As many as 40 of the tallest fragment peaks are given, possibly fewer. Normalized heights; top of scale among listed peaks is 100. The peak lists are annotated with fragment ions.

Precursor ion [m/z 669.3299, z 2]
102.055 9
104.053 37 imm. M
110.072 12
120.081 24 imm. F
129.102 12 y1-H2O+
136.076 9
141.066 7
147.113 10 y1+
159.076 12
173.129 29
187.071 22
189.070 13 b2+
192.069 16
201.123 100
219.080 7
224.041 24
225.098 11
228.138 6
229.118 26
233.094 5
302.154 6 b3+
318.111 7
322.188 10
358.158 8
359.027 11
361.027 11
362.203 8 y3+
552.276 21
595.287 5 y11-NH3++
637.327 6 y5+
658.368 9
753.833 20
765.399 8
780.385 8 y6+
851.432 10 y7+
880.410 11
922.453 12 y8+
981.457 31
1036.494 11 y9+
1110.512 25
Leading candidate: MGLNAAE[+14.0157]QFTNK [0.90]
Molecular formula: C57H92N16O19S
Calculated mass: 1336.6445 Da
Mass error: +0.5 ppm
Backbone bonds with an ion: 8 of 11
Measured neutral mass: 1336.645 Da

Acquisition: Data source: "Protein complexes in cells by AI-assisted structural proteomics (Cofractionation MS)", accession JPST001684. Source organism: Bacillus subtilis subsp. subtilis str. 168. Experimental condition: strain: 168. Proteolysis was carried out with trypsin. Instrument | Q Exactive.